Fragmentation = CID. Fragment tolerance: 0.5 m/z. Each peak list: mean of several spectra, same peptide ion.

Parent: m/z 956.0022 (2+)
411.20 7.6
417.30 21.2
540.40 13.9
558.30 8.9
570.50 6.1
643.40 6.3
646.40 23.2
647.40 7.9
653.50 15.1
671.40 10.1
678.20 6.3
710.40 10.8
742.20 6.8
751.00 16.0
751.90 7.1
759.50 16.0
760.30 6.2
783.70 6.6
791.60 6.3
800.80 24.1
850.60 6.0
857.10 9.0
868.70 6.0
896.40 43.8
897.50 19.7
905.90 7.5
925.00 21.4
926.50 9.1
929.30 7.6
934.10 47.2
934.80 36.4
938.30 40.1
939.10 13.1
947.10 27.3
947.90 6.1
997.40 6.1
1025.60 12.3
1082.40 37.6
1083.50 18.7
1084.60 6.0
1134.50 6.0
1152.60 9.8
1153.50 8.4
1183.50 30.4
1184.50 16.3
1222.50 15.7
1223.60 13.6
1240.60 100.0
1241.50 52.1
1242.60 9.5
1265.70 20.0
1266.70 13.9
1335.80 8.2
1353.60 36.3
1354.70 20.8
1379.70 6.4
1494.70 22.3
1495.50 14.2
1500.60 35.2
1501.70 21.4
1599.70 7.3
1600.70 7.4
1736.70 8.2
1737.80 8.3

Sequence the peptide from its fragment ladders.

A precursor at m/z 956.0022 with charge 2+ means a neutral mass of 1909.990 Da.

The y ions, taken from the C-terminus, build up from water plus a proton (19.018):
y? 417.30: +398.28 = an unresolved gap
y? 646.40: +229.10 = a gap (could be D + N, or K/Q + T, in either order)
y? 759.50: +113.10 = L/I
y? 896.40: +136.90 = H
y? 1025.60: +129.20 = E
y? 1082.40: +56.80 = G
y? 1183.50: +101.10 = T
y? 1240.60: +57.10 = G
y? 1353.60: +113.00 = L/I
y? 1500.60: +147.00 = F
y? 1599.70: +99.10 = V
What remains between the final y ion and the whole peptide (MH+)? 311.30 = an unresolved gap

b ladder, starting at 1.007 for a proton, read from the N-terminus:
b? 411.20: +410.19 = an unresolved gap
b? 558.30: +147.10 = F
b? 671.40: +113.10 = L/I
b? 1152.60: +481.20 = an unresolved gap
b? 1265.70: +113.10 = L/I
b? 1379.70: +114.00 = N
b? 1494.70: +115.00 = D
b? 1736.70: +242.00 = a gap (could be E + L/I, or K/Q + N, in either order)
Going from the last b ion to the whole peptide (MH+ minus water): 156.29 = R

Sequence with mass gaps: [311.30]VFLGTGEHLND[242.00]R. Any L could be I.

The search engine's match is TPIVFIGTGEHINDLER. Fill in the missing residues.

TPI accounts for the 311.30 gap (calc. 311.185).
LE accounts for the 242.00 gap (calc. 242.127).
The peptide's calculated mass is 1909.990 Da.

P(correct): 0.99
Peak assignments:
b4 411.20
y3 417.30
b5-H2O 540.40
b5 558.30
a6 643.40
y5 646.40
y5 isotope 647.40
b6-H2O 653.50
b6 671.40
b7-H2O 710.40
y13^2 751.00
y6 759.50
y14-H2O^2 791.60
y14^2 800.80
y15^2 857.10
y7 896.40
y7 isotope 897.50
prec-H2O^2 947.10
b10-H2O 997.40
y8 1025.60
y9 1082.40
y9 isotope 1083.50
b11-H2O 1134.50
b11 1152.60
b11 isotope 1153.50
y10 1183.50
y10 isotope 1184.50
y11-H2O 1222.50
y11-H2O isotope 1223.60
y11 1240.60
y11 isotope 1241.50
b12 1265.70
b12 isotope 1266.70
y12 1353.60
y12 isotope 1354.70
b13 1379.70
b14 1494.70
b14 isotope 1495.50
y13 1500.60
y13 isotope 1501.70
y14 1599.70
y14 isotope 1600.70
b16 1736.70
b16 isotope 1737.80